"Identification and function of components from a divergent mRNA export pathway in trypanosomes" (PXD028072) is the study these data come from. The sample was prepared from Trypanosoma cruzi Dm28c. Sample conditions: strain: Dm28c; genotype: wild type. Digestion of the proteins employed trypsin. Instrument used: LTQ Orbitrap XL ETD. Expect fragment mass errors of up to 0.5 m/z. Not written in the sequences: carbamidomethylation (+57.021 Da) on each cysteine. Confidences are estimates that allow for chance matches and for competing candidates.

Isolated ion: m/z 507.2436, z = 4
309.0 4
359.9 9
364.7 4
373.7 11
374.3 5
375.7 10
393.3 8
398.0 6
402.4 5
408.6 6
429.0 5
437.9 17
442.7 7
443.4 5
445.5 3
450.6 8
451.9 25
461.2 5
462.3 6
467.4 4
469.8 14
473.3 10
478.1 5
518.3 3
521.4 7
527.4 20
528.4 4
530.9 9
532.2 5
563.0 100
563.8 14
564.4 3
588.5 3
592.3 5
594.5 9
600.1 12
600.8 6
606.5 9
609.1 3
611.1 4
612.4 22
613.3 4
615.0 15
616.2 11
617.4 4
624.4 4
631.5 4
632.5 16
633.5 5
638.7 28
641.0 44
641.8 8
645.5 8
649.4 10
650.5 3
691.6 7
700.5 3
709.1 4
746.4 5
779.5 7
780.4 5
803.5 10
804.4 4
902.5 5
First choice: LDRPYTGVADCFVHTM(ox)K
Match confidence: confident, 99%
Elemental formula: C88H136N24O27S2 | Calculated monoisotopic mass: 2024.9448 Da | Precursor error: +0.2 ppm | Intensity explained: 45% | Backbone bonds with an ion: 7 of 16 | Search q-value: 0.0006 | Protein match: ADP/ATP translocase (TCDM_00508, V5BWX9) | Position in protein: 53-69 | Precursor neutral mass: 2024.945 Da | Stretches of unproven order: L1-D2, R3-Y5, C11-K17
Ion assignments:
  563.0 y9(2+)
  641.0 y11(2+)
  451.9 b8(2+)
  612.4 y10(2+)
  527.4 y8(2+)
  469.8 y7(2+)
  600.1 y15(3+)
  373.7 b6(2+)
  803.5 b7
  375.7 y9(3+)
  645.5 b5
  746.4 b6
  902.5 b8
  804.4 b7 isotope